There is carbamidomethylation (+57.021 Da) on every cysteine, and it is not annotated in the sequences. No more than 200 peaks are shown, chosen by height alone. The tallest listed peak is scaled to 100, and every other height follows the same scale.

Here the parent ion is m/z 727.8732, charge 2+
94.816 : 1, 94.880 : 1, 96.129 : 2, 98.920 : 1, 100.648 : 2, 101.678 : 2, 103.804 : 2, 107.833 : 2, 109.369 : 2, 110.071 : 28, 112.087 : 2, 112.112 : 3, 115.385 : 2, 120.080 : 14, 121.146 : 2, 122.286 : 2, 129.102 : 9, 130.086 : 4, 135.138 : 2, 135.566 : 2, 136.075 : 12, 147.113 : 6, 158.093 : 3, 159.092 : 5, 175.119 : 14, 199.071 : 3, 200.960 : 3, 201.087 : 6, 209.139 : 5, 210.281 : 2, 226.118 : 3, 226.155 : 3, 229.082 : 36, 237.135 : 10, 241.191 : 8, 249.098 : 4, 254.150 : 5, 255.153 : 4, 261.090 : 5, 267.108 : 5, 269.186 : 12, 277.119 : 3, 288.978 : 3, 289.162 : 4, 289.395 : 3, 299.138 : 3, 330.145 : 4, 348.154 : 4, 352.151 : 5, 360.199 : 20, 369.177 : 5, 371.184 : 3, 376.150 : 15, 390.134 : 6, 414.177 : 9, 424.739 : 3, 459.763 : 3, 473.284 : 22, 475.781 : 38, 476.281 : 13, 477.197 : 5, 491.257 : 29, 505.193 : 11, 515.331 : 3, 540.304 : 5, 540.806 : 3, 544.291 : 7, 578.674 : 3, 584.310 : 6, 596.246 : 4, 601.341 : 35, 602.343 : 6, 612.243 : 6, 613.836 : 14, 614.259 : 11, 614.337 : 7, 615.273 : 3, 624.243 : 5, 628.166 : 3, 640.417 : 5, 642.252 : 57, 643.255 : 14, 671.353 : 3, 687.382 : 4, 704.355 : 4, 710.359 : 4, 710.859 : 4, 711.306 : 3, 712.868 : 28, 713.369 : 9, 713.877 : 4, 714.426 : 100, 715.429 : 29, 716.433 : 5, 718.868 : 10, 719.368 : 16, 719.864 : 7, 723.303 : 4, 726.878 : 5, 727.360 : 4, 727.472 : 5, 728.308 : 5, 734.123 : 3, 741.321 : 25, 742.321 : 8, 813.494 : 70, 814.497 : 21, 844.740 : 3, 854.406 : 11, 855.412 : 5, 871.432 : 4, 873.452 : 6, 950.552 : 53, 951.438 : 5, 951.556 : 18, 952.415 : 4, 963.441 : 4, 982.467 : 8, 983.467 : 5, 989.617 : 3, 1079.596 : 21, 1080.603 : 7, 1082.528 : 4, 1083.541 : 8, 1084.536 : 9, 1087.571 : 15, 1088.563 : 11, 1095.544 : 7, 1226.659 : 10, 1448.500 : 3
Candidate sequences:
* (+26)-SDFEHVLQIANR: 85%
Mass error: +0.3 ppm | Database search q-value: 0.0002 | Observed mass: 1453.732 Da
Ions assigned: {"110.071": "H immonium", "112.087": "R-NH3 immonium", "120.080": "F immonium", "158.093": "y1-NH3", "175.119": "y1", "201.087": "a2", "209.139": "int HV-CO", "229.082": "b2", "237.135": "int HV", "249.098": "int EH-H2O", "267.108": "int EH", "277.119": "int FE", "289.162": "y2", "348.154": "a3", "360.199": "y3", "376.150": "b3", "414.177": "int FEH", "473.284": "y4", "475.781": "y8²⁺", "476.281": "y8²⁺+i", "477.197": "a4", "505.193": "b4", "540.304": "y9²⁺", "540.806": "y9²⁺+i", "584.310": "y5-NH3", "601.341": "y5", "602.343": "y5+i", "613.836": "y10²⁺", "614.259": "a5", "614.337": "y10²⁺+i", "624.243": "b5-H2O", "642.252": "b5", "643.255": "b5+i", "671.353": "y11²⁺", "714.426": "y6", "715.429": "y6+i", "716.433": "y6+2i", "718.868": "p-H2O²⁺", "719.368": "p-H2O²⁺+i", "719.864": "p-H2O²⁺+2i", "723.303": "b6-H2O", "741.321": "b6", "742.321": "b6+i", "813.494": "y7", "814.497": "y7+i", "854.406": "b7", "855.412": "b7+i", "950.552": "y8", "951.556": "y8+i", "982.467": "b8", "983.467": "b8+i", "1079.596": "y9", "1080.603": "y9+i", "1095.544": "b9", "1226.659": "y10"}

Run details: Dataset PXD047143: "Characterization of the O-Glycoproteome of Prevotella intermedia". The sample comes from Prevotella intermedia ATCC 25611 = DSM 20706. Sample details: strain: ATCC 25611. Protein digestion was performed with trypsin. Instrument for these spectra: Orbitrap Fusion Lumos.